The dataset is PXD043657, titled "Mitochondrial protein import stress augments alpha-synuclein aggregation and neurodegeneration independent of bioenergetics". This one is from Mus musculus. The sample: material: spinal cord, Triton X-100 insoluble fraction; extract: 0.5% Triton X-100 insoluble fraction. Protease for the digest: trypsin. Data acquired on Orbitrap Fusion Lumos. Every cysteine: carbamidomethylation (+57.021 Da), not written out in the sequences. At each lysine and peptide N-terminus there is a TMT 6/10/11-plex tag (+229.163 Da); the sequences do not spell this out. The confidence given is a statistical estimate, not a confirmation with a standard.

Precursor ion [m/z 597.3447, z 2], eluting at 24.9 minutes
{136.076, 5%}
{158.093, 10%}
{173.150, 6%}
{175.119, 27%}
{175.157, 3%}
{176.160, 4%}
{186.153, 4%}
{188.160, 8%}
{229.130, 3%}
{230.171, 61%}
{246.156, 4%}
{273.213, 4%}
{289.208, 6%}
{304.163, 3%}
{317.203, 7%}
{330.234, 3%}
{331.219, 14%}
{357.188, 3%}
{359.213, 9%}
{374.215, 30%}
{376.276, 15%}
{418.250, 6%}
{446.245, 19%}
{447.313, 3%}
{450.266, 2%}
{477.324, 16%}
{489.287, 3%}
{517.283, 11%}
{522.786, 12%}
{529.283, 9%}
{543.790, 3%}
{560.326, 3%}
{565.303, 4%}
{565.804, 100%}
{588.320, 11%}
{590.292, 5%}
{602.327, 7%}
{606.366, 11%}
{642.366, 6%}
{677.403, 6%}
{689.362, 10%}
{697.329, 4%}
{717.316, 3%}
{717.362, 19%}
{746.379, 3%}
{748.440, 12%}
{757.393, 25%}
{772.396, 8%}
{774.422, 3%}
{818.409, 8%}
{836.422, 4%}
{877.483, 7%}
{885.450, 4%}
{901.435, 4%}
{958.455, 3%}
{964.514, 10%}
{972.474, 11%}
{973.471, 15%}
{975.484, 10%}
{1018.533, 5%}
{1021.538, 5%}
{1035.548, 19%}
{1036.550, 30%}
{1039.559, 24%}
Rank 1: SEAAETK 99%
Molecular formula: C45[13C]8H90N10[15N]2O18 | Monoisotopic mass: 1192.6705 Da | Share of listed intensity explained: 33% | Backbone bonds with an ion: 6 of 6 | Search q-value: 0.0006 | Protein's organism: Mus musculus | Measured neutral mass: 1192.675 Da
Fragment ions:
{136.076, 5%} "unassigned"
{158.093, 10%} "unassigned"
{173.150, 6%} "unassigned"
{175.119, 27%} "unassigned"
{175.157, 3%} "unassigned"
{176.160, 4%} "unassigned"
{186.153, 4%} "unassigned"
{188.160, 8%} "unassigned"
{229.130, 3%} "unassigned"
{230.171, 61%} "whole tag"
{246.156, 4%} "unassigned"
{273.213, 4%} "unassigned"
{289.208, 6%} "a1"
{304.163, 3%} "unassigned"
{317.203, 7%} "b1"
{330.234, 3%} "unassigned"
{331.219, 14%} "unassigned"
{357.188, 3%} "unassigned"
{359.213, 9%} "unassigned"
{374.215, 30%} "unassigned"
{376.276, 15%} "y1"
{418.250, 6%} "a2"
{446.245, 19%} "b2"
{447.313, 3%} "unassigned"
{450.266, 2%} "unassigned"
{477.324, 16%} "y2"
{489.287, 3%} "a3"
{517.283, 11%} "b3"
{522.786, 12%} "unassigned"
{529.283, 9%} "unassigned"
{543.790, 3%} "unassigned"
{560.326, 3%} "a4"
{565.303, 4%} "unassigned"
{565.804, 100%} "unassigned"
{588.320, 11%} "b4"
{590.292, 5%} "unassigned"
{602.327, 7%} "unassigned"
{606.366, 11%} "y3"
{642.366, 6%} "unassigned"
{677.403, 6%} "y4"
{689.362, 10%} "a5"
{697.329, 4%} "unassigned"
{717.316, 3%} "unassigned"
{717.362, 19%} "b5"
{746.379, 3%} "unassigned"
{748.440, 12%} "y5"
{757.393, 25%} "unassigned"
{772.396, 8%} "unassigned"
{774.422, 3%} "unassigned"
{818.409, 8%} "b6"
{836.422, 4%} "unassigned"
{877.483, 7%} "y6"
{885.450, 4%} "unassigned"
{901.435, 4%} "unassigned"
{958.455, 3%} "unassigned"
{964.514, 10%} "unassigned"
{972.474, 11%} "unassigned"
{973.471, 15%} "unassigned"
{975.484, 10%} "unassigned"
{1018.533, 5%} "unassigned"
{1021.538, 5%} "unassigned"
{1035.548, 19%} "unassigned"
{1036.550, 30%} "unassigned"
{1039.559, 24%} "unassigned"